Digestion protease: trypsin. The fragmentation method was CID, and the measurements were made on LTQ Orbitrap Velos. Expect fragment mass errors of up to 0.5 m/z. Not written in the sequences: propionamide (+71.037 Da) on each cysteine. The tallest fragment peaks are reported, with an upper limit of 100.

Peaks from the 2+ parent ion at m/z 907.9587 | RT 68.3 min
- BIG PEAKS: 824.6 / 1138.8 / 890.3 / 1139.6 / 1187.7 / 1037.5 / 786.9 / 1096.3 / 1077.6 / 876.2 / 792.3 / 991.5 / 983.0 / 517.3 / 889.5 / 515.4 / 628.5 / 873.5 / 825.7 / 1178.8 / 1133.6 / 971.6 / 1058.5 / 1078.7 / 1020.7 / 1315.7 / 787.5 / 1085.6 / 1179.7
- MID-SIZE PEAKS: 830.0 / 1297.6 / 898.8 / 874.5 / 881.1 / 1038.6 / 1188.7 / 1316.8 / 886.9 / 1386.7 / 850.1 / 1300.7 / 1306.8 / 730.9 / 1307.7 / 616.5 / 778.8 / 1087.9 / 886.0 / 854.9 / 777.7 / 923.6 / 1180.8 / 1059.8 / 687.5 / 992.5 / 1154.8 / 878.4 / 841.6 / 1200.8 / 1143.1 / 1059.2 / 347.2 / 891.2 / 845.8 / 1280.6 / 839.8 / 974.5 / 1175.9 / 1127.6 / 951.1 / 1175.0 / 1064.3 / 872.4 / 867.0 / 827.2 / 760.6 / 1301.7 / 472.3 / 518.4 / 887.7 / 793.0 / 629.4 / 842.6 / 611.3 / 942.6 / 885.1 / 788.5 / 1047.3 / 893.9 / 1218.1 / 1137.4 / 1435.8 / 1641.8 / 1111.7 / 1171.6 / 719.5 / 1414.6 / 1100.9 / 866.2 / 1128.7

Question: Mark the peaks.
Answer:
472.3 a4
515.4 y4
628.5 y5
629.4 y5 iso1
786.9 y13^2
824.6 y7
825.7 y7 iso1
898.8 p-H2O^2
971.6 y8
974.5 b8-NH3
991.5 b8
992.5 b8 iso1
1085.6 y9
1200.8 y10
1300.7 b11
1301.7 b11 iso1
1315.7 y11
1316.8 y11 iso1
1386.7 y12
1414.6 b12

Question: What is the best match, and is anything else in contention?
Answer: IEWADDNM[+15.9949]PVLNLIR, probability 0.99

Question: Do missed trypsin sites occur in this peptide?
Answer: No.

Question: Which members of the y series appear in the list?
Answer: y4, y5, y7, y8, y9, y10, y11, y12 and y13.